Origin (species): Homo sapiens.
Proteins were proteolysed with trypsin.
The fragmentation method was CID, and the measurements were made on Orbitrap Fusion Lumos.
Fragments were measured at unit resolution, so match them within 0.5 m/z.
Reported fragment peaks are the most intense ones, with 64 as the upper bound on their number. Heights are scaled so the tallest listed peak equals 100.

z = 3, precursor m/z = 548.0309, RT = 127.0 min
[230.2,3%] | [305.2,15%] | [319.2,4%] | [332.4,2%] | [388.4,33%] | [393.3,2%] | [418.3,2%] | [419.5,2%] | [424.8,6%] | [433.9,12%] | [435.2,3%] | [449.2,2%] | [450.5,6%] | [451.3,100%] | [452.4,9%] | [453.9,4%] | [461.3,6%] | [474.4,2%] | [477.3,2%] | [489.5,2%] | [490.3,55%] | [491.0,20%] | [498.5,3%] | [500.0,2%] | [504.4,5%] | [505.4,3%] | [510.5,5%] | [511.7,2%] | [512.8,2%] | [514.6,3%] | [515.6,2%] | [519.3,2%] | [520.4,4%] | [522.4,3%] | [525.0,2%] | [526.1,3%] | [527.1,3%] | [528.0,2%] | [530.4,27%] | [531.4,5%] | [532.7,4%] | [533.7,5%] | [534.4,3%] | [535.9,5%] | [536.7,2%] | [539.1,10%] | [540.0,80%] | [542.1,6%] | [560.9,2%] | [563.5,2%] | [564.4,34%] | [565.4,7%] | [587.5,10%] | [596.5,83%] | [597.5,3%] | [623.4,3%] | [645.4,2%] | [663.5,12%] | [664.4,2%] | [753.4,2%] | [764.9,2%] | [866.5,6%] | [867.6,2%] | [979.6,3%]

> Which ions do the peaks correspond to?
- 433.9: b5 2+
- 451.3: y1
- 490.3: b6 2+
- 530.4: y7-H2O 2+
- 564.4: y2
- 596.5: b8 2+
- 663.5: y3
- 664.4: y3 M+1
- 753.4: b4
- 866.5: b5
- 867.6: b5 M+1
- 979.6: b6

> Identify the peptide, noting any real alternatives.
1) (+304.21)-FLSTLIVLK(+304.21) (0.99)

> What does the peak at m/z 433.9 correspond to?
Peak at m/z 433.9, assigned b5 2+: the first 5 residues (FLSTL), charge 2+.

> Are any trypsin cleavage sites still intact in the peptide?
It has none.

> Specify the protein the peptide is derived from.
Coiled-coil domain-containing protein 138 (CCDC138, Q96M89), residues 493 to 501.